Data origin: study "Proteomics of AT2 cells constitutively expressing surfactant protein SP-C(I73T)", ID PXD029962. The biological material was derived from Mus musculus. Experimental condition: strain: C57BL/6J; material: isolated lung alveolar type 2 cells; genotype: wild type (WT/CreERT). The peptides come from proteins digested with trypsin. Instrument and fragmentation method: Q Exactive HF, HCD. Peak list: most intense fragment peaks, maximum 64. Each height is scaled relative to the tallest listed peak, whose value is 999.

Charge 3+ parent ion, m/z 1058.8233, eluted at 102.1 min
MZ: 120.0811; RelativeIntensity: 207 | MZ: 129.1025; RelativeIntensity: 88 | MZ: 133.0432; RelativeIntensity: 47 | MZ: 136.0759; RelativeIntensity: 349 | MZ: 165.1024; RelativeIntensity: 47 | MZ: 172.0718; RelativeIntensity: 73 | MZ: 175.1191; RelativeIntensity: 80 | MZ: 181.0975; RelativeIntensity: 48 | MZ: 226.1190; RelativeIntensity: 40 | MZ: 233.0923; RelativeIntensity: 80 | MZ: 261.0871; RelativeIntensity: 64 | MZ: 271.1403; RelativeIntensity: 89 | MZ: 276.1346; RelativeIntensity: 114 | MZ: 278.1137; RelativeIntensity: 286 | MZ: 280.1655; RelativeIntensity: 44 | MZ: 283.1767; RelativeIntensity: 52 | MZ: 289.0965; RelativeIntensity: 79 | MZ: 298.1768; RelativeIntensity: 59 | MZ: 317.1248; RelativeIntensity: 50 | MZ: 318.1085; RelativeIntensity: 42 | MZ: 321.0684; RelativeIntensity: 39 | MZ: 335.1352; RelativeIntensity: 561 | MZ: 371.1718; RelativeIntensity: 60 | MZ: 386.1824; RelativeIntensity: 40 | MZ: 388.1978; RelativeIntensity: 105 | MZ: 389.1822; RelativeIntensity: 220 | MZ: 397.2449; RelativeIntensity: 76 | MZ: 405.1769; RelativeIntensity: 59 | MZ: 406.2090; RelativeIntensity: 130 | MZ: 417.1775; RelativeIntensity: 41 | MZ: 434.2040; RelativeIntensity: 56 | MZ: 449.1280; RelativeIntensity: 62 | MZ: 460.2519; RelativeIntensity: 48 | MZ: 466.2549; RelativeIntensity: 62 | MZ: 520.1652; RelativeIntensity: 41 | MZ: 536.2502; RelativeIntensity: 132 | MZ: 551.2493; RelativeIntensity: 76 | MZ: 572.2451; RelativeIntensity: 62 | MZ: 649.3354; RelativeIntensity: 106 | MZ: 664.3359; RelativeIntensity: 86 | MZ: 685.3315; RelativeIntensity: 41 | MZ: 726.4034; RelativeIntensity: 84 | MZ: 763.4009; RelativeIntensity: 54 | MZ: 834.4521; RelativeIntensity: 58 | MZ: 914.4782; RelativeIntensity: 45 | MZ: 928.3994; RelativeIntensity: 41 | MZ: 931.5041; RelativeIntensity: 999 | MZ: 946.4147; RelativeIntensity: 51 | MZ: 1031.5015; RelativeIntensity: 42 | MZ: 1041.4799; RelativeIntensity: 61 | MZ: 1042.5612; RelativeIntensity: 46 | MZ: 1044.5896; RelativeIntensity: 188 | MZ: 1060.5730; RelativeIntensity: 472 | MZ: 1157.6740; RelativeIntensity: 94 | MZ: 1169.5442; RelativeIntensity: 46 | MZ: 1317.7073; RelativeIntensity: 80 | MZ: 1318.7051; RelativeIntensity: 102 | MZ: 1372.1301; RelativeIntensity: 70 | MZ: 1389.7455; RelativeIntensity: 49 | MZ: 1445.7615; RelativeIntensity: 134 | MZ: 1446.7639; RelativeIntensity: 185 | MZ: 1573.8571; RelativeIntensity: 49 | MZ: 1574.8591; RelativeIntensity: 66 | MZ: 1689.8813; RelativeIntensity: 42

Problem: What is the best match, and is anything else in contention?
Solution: YNGVFQEC(cam)C(cam)QAEDKGAC(cam)LLPK(cam)IETMR
Estimated confidence: 90%

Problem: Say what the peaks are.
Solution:
imm(F) 120.0811
imm(C(cam)) 133.0432
imm(Y) 136.0759
NG internal 172.0718
y1 175.1191
b2-NH3 261.0871
NGV internal 271.1403
FQ internal 276.1346
b2 278.1137
PK(cam) internal 283.1767
C(cam)Q internal 289.0965
b3-H2O 317.1248
b3-NH3 318.1085
C(cam)C(cam) internal 321.0684
b3 335.1352
FQE internal 405.1769
a4 406.2090
b4-NH3 417.1775
b4 434.2040
C(cam)C(cam)Q internal 449.1280
y7²⁺ 466.2549
C(cam)C(cam)QA internal 520.1652
y4 536.2502
y5 649.3354
y6 834.4521
y7-NH3 914.4782
y7 931.5041
y8 1044.5896
y9 1157.6740
y10 1317.7073
y10 M+1 1318.7051
y12 1445.7615
y12 M+1 1446.7639
y13 1573.8571
y13 M+1 1574.8591

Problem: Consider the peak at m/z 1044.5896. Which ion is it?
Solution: The peak at m/z 1044.5896 is y8: the last 8 residues (LPKIETMR), charge 1+.

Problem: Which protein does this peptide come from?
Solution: Albumin (ALB, P02769, Bos taurus), residues 184 to 209.